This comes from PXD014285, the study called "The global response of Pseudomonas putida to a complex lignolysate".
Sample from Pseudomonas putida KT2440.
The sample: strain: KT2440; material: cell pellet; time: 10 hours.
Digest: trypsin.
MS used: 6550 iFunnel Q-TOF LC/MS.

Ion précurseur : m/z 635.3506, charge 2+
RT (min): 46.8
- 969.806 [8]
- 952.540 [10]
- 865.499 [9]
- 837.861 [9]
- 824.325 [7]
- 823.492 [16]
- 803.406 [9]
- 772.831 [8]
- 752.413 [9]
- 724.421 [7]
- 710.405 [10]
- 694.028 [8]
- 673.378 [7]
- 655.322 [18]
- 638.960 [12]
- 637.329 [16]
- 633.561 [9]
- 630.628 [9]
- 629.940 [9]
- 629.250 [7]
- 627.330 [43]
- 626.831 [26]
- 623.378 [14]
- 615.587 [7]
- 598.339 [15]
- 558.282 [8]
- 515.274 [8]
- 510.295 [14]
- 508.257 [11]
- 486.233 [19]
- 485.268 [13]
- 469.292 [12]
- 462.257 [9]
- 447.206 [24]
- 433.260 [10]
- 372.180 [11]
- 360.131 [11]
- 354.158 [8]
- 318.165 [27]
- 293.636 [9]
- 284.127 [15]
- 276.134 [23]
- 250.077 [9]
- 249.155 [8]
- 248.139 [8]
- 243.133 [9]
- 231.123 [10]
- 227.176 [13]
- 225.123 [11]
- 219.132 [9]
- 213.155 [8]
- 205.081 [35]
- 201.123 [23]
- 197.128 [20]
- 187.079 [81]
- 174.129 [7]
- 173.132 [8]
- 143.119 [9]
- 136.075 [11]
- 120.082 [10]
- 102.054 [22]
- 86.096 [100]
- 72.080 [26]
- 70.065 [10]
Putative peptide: VTPGEILIEIEG
Confidence in the match: 0.90
Other contenders: none
Modifications: none
Calculated monoisotopic mass: 1268.6864 Da
Share of listed intensity explained: 38%
Bonds covered: 6 of 11
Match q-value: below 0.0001
Species: Pseudomonas putida
Peak assignments: y2 205.081 | y3 318.165 | y4 447.206 | y6 673.378 | b2 201.123 | b7 710.405 | b8 823.492 | b9 952.540 | a2 173.132 | prec-17(2+) 626.831 | internal PGEIL 510.295 | internal PGEILI 623.378 | imm. P 70.065 | imm. V 72.080 | imm. L/I 86.096 | imm. E 102.054